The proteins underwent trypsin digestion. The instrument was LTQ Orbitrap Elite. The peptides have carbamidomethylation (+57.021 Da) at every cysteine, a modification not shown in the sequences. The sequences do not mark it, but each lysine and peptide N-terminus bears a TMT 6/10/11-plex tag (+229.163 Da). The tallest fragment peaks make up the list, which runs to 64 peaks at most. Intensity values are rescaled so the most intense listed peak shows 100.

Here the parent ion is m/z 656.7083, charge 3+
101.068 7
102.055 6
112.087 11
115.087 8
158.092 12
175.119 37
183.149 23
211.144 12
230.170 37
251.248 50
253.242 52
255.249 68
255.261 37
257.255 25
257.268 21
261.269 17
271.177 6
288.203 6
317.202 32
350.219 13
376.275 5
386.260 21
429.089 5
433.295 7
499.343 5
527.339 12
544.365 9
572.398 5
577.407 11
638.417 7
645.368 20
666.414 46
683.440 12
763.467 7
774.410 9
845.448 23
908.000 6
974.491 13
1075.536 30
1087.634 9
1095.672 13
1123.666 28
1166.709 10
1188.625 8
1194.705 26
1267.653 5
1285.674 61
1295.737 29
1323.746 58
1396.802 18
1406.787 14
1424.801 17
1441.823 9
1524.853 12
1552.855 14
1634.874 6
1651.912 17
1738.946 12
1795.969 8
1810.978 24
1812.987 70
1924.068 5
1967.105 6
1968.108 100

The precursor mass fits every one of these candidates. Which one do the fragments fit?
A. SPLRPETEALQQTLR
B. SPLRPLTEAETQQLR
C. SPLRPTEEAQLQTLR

B fits best.

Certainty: firm, 99%
Annotated peaks: y1 +R 175.119, y2 +L 288.203, y5 +TQQ 645.368, y6 +E 774.410, y7 +A 845.448, y8 +E 974.491, y9 +T 1075.536, y10 +L 1188.625, y11 +P 1285.674, y14 +PLR 1651.912, b1 +S 317.202, b3 +PL 527.339, b4 +R 683.440, b8 1123.666, b9 +A 1194.705, b10 +E 1323.746, b11 +T 1424.801, b12 +Q 1552.855, y1-NH3 158.092, y2-NH3 271.177, y11-H2O 1267.653, y14-NH3 1634.874, b4-NH3 666.414, b5-NH3 763.467, b11-H2O 1406.787, a2 386.260, a3 499.343, a8 1095.672, a9 1166.709, a11 1396.802, a12 1524.853, p 1968.108, int PL-CO 183.149, int PL 211.144, imm E 102.055, imm R-NH3 112.087, whole tag 230.170